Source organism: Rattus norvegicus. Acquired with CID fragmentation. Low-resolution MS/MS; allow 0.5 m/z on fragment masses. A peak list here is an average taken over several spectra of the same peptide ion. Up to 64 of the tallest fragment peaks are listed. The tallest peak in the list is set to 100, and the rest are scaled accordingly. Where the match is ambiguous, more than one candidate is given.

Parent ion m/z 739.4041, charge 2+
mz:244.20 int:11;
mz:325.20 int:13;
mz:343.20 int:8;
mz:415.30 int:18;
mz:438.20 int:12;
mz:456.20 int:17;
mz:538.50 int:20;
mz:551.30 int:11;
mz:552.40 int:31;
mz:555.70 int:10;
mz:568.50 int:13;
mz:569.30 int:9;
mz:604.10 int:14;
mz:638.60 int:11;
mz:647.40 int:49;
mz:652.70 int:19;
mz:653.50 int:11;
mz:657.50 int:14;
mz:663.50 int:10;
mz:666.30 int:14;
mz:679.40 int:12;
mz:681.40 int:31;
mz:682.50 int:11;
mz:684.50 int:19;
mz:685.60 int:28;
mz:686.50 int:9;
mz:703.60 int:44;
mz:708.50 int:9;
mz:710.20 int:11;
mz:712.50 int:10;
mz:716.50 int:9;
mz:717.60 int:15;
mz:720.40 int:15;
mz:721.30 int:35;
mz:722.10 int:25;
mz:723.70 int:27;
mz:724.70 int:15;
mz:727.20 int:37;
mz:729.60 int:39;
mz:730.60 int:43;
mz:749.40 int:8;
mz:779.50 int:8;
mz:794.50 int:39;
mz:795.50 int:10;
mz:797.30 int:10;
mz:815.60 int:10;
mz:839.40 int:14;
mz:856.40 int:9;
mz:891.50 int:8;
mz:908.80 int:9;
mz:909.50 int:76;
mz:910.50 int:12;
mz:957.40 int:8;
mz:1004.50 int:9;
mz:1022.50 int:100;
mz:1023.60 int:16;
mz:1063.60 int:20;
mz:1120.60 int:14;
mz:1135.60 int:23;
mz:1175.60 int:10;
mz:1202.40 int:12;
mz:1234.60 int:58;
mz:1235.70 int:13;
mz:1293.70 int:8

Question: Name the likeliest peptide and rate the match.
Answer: ALSAILDIEHGNPK
How sure: very high

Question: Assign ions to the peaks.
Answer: y2 or a3 at 244.20 | b4-H2O at 325.20 | b4 at 343.20 | y4 at 415.30 | b5-H2O at 438.20 | b5 at 456.20 | b6-H2O at 551.30 | y5 at 552.40 | y10++ at 568.50 | y11++ at 604.10 | y12++ at 647.40 | y6 at 681.40 | y6 isotope at 682.50 | b7 at 684.50 | precursor-H2O++ at 730.60 | b8-H2O at 779.50 | y7 at 794.50 | y7 isotope at 795.50 | y8-H2O at 891.50 | y8 at 909.50 | y8 isotope at 910.50 | y9 at 1022.50 | y9 isotope at 1023.60 | b10 at 1063.60 | b11 at 1120.60 | y10 at 1135.60 | b12 at 1234.60 | b12 isotope at 1235.70 | y12 at 1293.70

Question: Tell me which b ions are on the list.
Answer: b4, b5, b7, b10, b11 and b12.